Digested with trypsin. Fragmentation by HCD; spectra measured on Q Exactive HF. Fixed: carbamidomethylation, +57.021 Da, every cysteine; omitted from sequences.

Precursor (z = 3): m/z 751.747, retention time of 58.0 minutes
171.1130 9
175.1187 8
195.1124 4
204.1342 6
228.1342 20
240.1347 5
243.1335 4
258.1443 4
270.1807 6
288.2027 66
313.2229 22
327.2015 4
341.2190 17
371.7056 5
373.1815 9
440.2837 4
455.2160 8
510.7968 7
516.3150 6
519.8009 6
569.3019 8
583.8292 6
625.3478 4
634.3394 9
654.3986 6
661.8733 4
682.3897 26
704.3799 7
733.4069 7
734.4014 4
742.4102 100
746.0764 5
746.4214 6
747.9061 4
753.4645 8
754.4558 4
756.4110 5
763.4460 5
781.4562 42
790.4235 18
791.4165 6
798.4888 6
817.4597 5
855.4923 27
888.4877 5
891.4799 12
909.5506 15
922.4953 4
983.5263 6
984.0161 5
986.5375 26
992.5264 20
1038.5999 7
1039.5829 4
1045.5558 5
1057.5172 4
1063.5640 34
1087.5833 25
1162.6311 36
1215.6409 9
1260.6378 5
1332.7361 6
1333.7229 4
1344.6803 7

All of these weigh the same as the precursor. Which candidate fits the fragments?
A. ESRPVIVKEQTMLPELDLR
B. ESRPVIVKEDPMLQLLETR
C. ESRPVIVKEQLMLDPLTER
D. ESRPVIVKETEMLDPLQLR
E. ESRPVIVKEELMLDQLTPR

A - ESRPVIVKEQTMLPELDLR.

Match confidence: 99%
Assigned peaks: y1 at 175.1187 | internal KE-18 at 240.1347 | internal EL at 243.1335 | internal KE at 258.1443 | y2 at 288.2027 | y6^2 at 371.7056 | b3 at 373.1815 | internal PELD at 455.2160 | b9-18^2 at 510.7968 | y4 at 516.3150 | b9^2 at 519.8009 | b5 at 569.3019 | b10^2 at 583.8292 | b11-18^2 at 625.3478 | b6 at 682.3897 | y6 at 742.4102 | precursor-17^3 at 746.0764 | b13-17^2 at 747.9061 | a7 at 753.4645 | b13^2 at 756.4110 | b7-18 at 763.4460 | b7 at 781.4562 | y7 at 855.4923 | b8 at 909.5506 | b17^2 at 983.5263 | y8 at 986.5375 | b9 at 1038.5999 | y9 at 1087.5833 | y10 at 1215.6409 | y11 at 1344.6803
Likely interfering peptide: AVGIVATTGVSTEIGK, 2+, precursor 751.92. Ions: b2 at 171.1130 | y2 at 204.1342 | b3 at 228.1342 | b4 at 341.2190 | b5 at 440.2837 | y6 at 634.3394 | y7 at 733.4069 | y9 at 891.4799 | y10 at 992.5264 | y11 at 1063.5640 | y12 at 1162.6311 | y14 at 1332.7361